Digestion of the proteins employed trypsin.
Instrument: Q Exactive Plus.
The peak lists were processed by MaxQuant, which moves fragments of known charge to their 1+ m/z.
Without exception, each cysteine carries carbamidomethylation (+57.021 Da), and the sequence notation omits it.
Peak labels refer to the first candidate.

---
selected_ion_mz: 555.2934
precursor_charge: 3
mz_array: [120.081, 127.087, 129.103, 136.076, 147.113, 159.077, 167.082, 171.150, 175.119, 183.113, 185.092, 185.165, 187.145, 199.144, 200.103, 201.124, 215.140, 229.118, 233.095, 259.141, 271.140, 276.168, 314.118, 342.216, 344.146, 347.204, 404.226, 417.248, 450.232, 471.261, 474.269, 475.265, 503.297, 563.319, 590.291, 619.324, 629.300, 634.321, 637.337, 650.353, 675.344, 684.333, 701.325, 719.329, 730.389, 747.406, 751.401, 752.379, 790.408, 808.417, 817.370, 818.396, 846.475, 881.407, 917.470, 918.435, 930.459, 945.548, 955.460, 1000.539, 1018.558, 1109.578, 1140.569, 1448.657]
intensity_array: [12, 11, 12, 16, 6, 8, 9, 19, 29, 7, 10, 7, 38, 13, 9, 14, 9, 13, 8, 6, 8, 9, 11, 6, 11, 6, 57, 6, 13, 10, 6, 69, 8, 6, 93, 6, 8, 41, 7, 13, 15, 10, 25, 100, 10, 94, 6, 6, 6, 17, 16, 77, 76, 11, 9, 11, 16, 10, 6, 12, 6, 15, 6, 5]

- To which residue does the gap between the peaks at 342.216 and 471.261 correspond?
  Measured gap 129.045 versus residue mass 129.043: a match to glutamate (E).

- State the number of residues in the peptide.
  Number of residues: 15.

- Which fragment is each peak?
  175.119 (y1), 276.168 (y2), 347.204 (y3), 404.226 (y4), 475.265 (y5), 590.291 (y6), 719.329 (y7), 818.396 (y8), 917.470 (y9), 342.216 (b3), 471.261 (b4), 634.321 (b5), 747.406 (b6), 846.475 (b7), 945.548 (b8), 259.141 (y2-NH3), 701.325 (y7-H2O), 450.232 (y9-H2O++), 171.150 (int. VV-CO), 199.144 (int. VV), 200.103 (int. AGA), 201.124 (int. VE-CO), 229.118 (int. VE), 344.146 (int. VED), 136.076 (Y immonium)

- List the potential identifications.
  KNVEYLVVEDAGATR (confidence 99%)

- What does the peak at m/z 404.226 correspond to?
  That's y4 at m/z 404.226, in other words the last 4 residues (GATR), charge 1+.

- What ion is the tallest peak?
  The peak at m/z 719.329 belongs to y7, i.e. the last 7 residues (EDAGATR), charge 1+.

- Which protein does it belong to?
  Protein rof (TUM16652_28810, A0ABD0BS08), residues 49 to 63.

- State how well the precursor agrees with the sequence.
  Expected m/z 555.2932; deviation +0.4 ppm.